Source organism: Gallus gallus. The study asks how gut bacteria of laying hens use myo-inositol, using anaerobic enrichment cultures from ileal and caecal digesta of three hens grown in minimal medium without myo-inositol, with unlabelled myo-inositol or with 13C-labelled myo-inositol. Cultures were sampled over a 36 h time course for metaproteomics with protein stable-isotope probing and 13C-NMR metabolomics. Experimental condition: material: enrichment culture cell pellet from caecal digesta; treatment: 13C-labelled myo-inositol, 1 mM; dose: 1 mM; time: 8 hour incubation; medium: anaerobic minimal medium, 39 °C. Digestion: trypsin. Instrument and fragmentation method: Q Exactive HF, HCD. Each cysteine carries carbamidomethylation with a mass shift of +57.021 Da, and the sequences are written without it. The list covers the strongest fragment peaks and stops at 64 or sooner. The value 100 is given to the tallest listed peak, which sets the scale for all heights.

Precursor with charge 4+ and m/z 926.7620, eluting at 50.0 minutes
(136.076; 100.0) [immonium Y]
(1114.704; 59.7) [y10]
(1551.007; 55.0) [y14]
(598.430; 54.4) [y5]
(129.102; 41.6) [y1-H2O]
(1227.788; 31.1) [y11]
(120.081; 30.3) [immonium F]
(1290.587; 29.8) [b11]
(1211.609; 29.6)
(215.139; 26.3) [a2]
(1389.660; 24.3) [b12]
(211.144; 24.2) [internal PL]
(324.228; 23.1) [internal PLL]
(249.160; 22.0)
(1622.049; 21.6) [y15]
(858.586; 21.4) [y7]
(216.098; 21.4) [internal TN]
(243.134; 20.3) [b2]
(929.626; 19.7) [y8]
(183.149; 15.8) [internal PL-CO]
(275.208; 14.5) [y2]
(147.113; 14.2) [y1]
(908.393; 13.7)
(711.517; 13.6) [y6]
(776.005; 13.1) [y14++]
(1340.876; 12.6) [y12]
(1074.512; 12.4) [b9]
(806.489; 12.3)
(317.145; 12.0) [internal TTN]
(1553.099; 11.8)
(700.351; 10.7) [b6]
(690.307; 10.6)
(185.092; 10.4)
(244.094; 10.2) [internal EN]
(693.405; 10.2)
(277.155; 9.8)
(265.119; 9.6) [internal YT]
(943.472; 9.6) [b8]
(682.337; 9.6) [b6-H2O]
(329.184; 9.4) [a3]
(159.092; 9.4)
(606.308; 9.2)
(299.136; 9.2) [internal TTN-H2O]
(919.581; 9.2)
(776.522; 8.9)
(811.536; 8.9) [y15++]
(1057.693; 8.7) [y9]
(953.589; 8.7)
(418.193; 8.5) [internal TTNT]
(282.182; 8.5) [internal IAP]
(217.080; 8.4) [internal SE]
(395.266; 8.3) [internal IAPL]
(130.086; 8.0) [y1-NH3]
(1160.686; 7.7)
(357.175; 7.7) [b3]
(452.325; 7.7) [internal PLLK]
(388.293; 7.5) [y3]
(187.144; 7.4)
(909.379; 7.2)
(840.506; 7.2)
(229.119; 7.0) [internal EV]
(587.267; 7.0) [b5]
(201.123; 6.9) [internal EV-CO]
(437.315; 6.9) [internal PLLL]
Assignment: LENETLKDMSEVYTTNTIAPLLLGQAFLPLLKK
Confidence in the match: near certain, 99%
Other candidates: none
Modified residues: none; Formula: C169H279N39O51S; Theoretical neutral mass: 3703.0158 Da; Precursor mass error: +0.8 ppm; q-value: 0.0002